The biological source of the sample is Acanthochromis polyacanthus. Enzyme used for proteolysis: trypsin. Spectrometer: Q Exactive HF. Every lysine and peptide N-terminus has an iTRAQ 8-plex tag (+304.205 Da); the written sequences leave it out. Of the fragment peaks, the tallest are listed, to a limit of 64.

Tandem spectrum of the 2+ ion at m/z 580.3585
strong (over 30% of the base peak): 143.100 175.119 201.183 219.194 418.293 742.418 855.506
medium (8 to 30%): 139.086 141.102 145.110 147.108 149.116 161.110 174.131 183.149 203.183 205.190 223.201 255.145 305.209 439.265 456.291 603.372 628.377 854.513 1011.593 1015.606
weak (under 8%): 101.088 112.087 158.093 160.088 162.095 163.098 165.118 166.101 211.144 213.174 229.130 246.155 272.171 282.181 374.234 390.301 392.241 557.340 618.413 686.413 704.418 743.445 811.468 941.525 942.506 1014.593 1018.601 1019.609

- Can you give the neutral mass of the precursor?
  Multiplying (m/z − 1.00728) by 2 gives a neutral mass of 1158.702 Da.

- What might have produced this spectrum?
  LNATPLAR [near certain]

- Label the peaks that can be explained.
  112.087,imm. R-NH3
158.093,y1-NH3
175.119,y1
229.130,y2-NH3
246.155,y2
282.181,internal PLA
305.209,tag ion
390.301,a1
418.293,b1
439.265,y4-NH3
456.291,y4
557.340,y5
603.372,b3
628.377,y6
686.413,b4-H2O
704.418,b4
742.418,y7

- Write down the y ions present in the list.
  y1, y2, y4, y5, y6 and y7.

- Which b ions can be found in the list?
  b1, b3 and b4.